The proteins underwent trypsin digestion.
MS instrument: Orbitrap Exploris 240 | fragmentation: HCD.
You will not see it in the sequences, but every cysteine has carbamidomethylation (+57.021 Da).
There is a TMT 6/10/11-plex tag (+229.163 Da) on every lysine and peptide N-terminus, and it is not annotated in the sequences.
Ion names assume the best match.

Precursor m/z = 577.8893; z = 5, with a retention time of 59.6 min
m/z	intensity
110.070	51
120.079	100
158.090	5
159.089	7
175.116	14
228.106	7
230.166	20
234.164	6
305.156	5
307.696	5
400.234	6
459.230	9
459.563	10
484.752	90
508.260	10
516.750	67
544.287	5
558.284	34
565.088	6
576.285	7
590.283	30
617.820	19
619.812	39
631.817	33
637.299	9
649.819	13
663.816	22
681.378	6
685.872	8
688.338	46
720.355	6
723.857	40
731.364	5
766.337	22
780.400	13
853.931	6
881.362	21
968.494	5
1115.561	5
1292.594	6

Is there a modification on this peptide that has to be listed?
Yes, the peptide has oxidation on M4.

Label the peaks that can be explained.
y1 +R at 175.12 | y3 +WF at 508.26 | y4 +E at 637.30 | y5 +E at 766.34 | y6 +D at 881.36 | y7++ +K at 619.81 | y8++ +H at 688.34 | y8+++ at 459.23 | y9++ +A at 723.86 | y10++ +L at 780.40 | y11++ +F at 853.93 | b6++ at 516.75 | b7++ +F at 590.28 | b8++ +F at 663.82 | b9++ +L at 720.36 | y1-NH3 at 158.09 | y2-NH3 at 305.16 | b6-CH4SO at 968.49 | b7-CH4SO at 1115.56 | parent-CH4SO^5 at 565.09 | internal AHKD at 681.38 | internal KDEE at 731.36 | imm(H) at 110.07 | imm(F) at 120.08 | imm(W) at 159.09 | intact tag at 230.17 | y8+++ isotope at 459.56

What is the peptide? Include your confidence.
{"RQQM[Oxidation]QDFFLAHKDEEWFR": "99%"}

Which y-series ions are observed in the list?
y1, y3, y4, y5, y6, y7, y8, y9, y10 and y11.

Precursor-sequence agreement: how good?
The mass error is -13.3 ppm, as the calculated m/z is 577.8970.

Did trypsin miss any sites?
2 (after R1 and K12).

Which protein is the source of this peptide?
Serrate RNA effector molecule homolog (Srrt, Q99MR6), residues 181 to 198.